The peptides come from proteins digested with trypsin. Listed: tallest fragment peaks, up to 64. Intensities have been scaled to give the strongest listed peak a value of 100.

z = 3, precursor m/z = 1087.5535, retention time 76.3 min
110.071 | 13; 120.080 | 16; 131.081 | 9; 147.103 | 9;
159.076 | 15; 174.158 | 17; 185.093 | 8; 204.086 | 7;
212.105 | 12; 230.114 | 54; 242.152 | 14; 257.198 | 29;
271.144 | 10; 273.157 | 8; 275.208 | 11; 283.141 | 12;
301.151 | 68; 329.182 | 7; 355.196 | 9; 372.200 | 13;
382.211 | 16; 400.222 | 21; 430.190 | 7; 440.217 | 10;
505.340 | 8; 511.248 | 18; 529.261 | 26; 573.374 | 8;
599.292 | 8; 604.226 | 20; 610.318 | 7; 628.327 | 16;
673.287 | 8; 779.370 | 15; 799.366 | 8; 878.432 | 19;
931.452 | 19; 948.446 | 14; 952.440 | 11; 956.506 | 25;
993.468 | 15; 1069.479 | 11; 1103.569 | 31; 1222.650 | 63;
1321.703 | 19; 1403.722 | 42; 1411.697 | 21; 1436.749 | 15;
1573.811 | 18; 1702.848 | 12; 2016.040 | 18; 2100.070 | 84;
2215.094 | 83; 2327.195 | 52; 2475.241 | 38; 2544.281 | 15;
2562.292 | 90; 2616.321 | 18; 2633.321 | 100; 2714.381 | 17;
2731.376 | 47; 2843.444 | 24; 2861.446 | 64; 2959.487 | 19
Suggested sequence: SAAAVEVASFLN(deam)GNIIEHDVPEEFFANLKK (90%) or SAAAVEVASFLNGN(deam)IIEHDVPEEFFANLKK (5%)
The doubt is over which residue is modified.
Calculated mass: 3259.6401 Da | Precursor mass error: -0.4 ppm | Matched intensity: 69% | Backbone bonds with an ion: 17 of 29 | Measured neutral mass: 3259.639 Da
Peak annotations, assuming the first:
- y2, 275.21
- y5, 573.37
- y10, 1222.65
- y11, 1321.70
- y12, 1436.75
- y13, 1573.81
- y14, 1702.85
- y18, 2100.07
- y19, 2215.09
- y21, 2475.24
- y22, 2562.29
- y23, 2633.32
- y25, 2861.45
- b2, 159.08
- b3, 230.11
- b4, 301.15
- b5, 400.22
- b6, 529.26
- b7, 628.33
- y2-H2O, 257.20
- y16-NH3++, 956.51
- y22-H2O, 2544.28
- y23-NH3, 2616.32
- y24-H2O, 2714.38
- y25-H2O, 2843.44
- b3-H2O, 212.11
- b4-H2O, 283.14
- b5-H2O, 382.21
- b6-H2O, 511.25
- b7-H2O, 610.32
- a2, 131.08
- a4, 273.16
- internal-AAV, 242.15
- Imm-H, 110.07
- Imm-F, 120.08